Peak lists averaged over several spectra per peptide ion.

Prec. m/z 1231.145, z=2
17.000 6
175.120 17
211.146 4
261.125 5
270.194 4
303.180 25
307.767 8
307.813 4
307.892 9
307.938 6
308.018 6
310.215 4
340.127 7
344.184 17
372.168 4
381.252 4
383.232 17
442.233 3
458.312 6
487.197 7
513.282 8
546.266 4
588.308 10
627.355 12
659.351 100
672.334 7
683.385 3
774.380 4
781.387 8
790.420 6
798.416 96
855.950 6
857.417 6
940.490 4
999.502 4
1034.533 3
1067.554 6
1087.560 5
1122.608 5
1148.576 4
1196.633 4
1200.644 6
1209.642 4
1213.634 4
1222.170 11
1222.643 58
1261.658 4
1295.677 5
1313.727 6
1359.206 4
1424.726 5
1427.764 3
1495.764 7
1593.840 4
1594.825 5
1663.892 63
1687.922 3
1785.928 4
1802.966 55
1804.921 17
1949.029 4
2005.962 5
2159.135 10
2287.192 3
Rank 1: RLGGEVADAAFIINLFDLGGEQR [secure, 99%]
Monoisotopic mass: 2460.2761 Da
Explained intensity: 67%
Protein: Adenine phosphoribosyltransferase (apt, P69503)
Protein positions: 144-166
Protein's organism: Escherichia coli
Fragment assignments:
175.120 → y1
303.180 → y2
546.266 → y5
659.351 → y6
774.380 → y7
1034.533 → y9
1148.576 → y10
1261.658 → y11
1663.892 → y15
1949.029 → y18
270.194 → b2
513.282 → b5
683.385 → b7
798.416 → b8
940.490 → b10
1087.560 → b11
1200.644 → b12
1313.727 → b13
1427.764 → b14
1687.922 → b16
1802.966 → b17
2159.135 → b21
2287.192 → b22
781.387 → b8-NH3
1785.928 → b17-NH3
1222.643 → p-NH3²⁺

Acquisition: The sample is from Escherichia coli. The technique used to fragment the peptides was HCD.